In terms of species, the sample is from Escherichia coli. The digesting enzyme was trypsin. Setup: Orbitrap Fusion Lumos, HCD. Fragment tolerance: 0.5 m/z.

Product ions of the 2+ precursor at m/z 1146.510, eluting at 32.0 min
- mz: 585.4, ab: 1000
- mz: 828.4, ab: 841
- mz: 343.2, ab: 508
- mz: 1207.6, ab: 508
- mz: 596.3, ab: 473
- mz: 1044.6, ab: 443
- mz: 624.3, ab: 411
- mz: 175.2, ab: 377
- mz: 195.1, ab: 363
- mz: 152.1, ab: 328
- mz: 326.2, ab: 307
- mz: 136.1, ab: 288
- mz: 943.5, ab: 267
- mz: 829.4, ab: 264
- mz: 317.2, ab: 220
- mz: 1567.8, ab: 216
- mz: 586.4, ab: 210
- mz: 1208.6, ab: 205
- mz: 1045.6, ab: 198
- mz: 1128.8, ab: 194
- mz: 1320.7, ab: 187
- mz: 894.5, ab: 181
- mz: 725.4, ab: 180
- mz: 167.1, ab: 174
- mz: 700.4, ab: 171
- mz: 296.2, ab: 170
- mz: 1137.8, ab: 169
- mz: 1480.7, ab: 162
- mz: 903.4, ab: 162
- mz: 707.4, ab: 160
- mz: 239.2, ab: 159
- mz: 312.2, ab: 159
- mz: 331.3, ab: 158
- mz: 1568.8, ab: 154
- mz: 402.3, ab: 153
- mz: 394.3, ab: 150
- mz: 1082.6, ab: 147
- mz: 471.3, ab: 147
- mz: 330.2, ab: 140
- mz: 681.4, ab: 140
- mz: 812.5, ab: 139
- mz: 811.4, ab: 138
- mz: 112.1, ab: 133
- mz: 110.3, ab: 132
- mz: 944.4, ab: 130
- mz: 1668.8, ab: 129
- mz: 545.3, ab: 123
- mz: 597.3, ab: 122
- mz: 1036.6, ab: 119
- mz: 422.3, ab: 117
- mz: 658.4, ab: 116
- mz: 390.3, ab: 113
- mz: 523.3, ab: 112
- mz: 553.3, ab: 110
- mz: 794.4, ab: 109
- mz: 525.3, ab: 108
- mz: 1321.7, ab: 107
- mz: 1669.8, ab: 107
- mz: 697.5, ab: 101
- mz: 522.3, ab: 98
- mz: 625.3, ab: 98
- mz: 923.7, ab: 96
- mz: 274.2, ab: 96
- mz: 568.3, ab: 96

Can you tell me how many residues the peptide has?
The peptide is 21 residues long.

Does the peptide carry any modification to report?
Yes, the peptide bears carbamidomethylation on C10.

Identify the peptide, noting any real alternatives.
{"AMGGIGHTSC(+57.02)LYTDQDNQPAR": 0.99}

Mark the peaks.
110.3: H immonium | 136.1: Y immonium | 175.2: y1 or a2 | 317.2: b4 | 326.2: y3-NH3 | 343.2: y3 | 402.3: a5 | 471.3: y4 | 568.3: y5-NH3 | 585.4: y5 | 586.4: y5 iso1 | 596.3: a7 | 624.3: b7 | 625.3: b7 iso1 | 697.5: a8 | 700.4: y6 | 707.4: b8-H2O | 725.4: b8 | 794.4: b9-H2O | 811.4: y7-NH3 | 812.5: b9 | 828.4: y7 | 829.4: y7 iso1 | 903.4: y15++ | 943.5: y8 | 944.4: y8 iso1 | 1036.6: y19-H2O++ | 1044.6: y9 | 1045.6: y9 iso1 | 1137.8: precursor-H2O++ | 1207.6: y10 | 1208.6: y10 iso1 | 1320.7: y11 | 1321.7: y11 iso1 | 1480.7: y12 | 1567.8: y13 | 1568.8: y13 iso1 | 1668.8: y14 | 1669.8: y14 iso1

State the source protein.
Bifunctional aldehyde-alcohol dehydrogenase AdhE (adhE, P0A9Q8), residues 361 to 381.

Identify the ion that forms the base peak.
The ion at m/z 585.4 is y5, corresponding to the last 5 residues (NQPAR), charge 1+.

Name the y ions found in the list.
y3, y4, y5, y6, y7, y8, y9, y10, y11, y12, y13, y14 and y15.

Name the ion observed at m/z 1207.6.
It is y10 at m/z 1207.6: the last 10 residues (YTDQDNQPAR), charge 1+.